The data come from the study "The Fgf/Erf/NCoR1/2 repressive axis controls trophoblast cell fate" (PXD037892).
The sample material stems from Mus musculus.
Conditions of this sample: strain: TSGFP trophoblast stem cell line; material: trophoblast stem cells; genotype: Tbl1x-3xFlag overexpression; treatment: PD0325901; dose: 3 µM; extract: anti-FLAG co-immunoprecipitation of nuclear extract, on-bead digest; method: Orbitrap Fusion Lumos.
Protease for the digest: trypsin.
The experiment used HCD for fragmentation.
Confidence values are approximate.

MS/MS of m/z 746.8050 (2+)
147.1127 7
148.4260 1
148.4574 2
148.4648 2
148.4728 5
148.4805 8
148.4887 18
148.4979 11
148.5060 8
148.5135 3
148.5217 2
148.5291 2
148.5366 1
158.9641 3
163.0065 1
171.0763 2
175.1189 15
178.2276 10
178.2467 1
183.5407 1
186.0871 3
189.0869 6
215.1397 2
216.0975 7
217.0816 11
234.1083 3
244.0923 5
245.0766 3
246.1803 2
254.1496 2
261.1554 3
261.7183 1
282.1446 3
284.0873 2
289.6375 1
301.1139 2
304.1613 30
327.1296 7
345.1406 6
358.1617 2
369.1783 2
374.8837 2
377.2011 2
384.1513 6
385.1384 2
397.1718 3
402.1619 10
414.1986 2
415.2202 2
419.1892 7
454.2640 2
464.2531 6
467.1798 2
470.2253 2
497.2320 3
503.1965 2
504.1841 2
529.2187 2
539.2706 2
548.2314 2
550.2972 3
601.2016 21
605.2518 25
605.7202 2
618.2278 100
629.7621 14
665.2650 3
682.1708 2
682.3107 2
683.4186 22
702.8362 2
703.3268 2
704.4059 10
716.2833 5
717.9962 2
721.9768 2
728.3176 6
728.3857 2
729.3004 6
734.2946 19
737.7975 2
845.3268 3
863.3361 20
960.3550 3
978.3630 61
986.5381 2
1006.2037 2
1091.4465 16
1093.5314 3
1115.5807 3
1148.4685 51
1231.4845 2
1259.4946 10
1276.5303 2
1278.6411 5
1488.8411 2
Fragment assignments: 175.1189 [y1], 304.1613 [y2], 419.1892 [y3], 548.2314 [y4], 605.2518 [y5], 734.2946 [y6], 863.3361 [y7], 978.3630 [y8], 1091.4465 [y9], 1148.4685 [y10], 1276.5303 [y11], 217.0816 [b2], 345.1406 [b3], 402.1619 [b4], 716.2833 [y6-H2O], 845.3268 [y7-H2O], 960.3550 [y8-H2O], 1259.4946 [y11-NH3], 629.7621 [y11-H2O^2], 327.1296 [b3-H2O], 384.1513 [b4-H2O], 385.1384 [b4-NH3], 497.2320 [b5-H2O], 189.0869 [a2], 737.7975 [parent-H2O^2], 186.0871 [QG internal], 216.0975 [DQ-CO internal], 244.0923 [DQ internal], 245.0766 [DE internal], 301.1139 [DQG internal], 358.1617 [LDE internal], 414.1986 [DQGL internal]
Call: TDQGLDEEGEDER (0.99)
Modifications: none | Calculated monoisotopic mass: 1491.5961 Da | Precursor mass error: -0.5 ppm | Bonds covered: 11 of 12 | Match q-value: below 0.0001 | Source protein: Integrator complex subunit 1 (Ints1, Q6P4S8) | Residues: 2019-2031 | Organism: Mus musculus | Neutral mass: 1491.595 Da | Residues whose order the peaks leave open: T1-D2